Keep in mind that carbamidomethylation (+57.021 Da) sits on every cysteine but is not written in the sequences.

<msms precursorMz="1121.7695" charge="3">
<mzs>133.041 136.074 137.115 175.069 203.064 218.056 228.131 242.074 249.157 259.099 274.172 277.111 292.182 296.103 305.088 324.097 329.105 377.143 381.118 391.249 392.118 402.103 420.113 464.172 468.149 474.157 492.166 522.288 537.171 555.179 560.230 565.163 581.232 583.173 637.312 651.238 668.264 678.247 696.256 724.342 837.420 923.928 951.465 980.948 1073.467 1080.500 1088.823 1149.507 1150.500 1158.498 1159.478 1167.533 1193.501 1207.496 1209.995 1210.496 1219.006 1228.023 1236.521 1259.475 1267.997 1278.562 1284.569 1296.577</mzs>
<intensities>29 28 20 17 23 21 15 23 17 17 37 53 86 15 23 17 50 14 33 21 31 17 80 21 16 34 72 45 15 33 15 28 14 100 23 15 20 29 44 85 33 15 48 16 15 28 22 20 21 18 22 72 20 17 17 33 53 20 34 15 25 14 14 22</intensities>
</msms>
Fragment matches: 292.182 = y2; 391.249 = y3; 522.288 = y4; 637.312 = y5; 724.342 = y6; 837.420 = y7; 951.465 = y8; 1080.500 = y9; 1167.533 = y10; 1296.577 = y11; 923.928 = y16(2+); 980.948 = y17(2+); 1207.496 = y21(2+); 203.064 = b2; 420.113 = b4; 583.173 = b5; 696.256 = b6; 137.115 = y1-H2O; 274.172 = y2-H2O; 1150.500 = y10-NH3; 1278.562 = y11-H2O; 1158.498 = y21-H3PO4(2+); 242.074 = b3-H2O; 402.103 = b4-H2O; 565.163 = b5-H2O; 678.247 = b6-H2O; 175.069 = a2; 392.118 = a4; 555.179 = a5; 668.264 = a6; 218.056 = GC internal; 228.131 = NL internal; 296.103 = CY-CO internal; 305.088 = SGC internal; 324.097 = CY internal; 381.118 = GCY internal; 468.149 = SGCY internal; 133.041 = imm(C(cam)); 136.074 = imm(Y)
Assignment: DSGCYISS[+79.9663]GNS[+79.9663]DNGK[+8.0142]EDLESENLSDMVHK[+8.0142]
Reliability: medium
Other candidates: DSGCYIS[+79.9663]SGNS[+79.9663]DNGK[+8.0142]EDLESENLSDMVHK[+8.0142] (very low)
These differ only in where the modification sits.
Protein: SAM domain-containing protein SAMSN-1 (SAMSN1, Q9NSI8); Location: 337-365

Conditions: Species: Homo sapiens. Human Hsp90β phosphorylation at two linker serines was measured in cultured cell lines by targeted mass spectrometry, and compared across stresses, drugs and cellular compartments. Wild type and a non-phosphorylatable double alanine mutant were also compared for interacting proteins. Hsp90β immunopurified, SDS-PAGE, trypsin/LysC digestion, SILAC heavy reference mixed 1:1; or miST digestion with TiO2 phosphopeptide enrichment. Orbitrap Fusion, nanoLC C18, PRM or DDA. For these measurements the instrument was Orbitrap Fusion.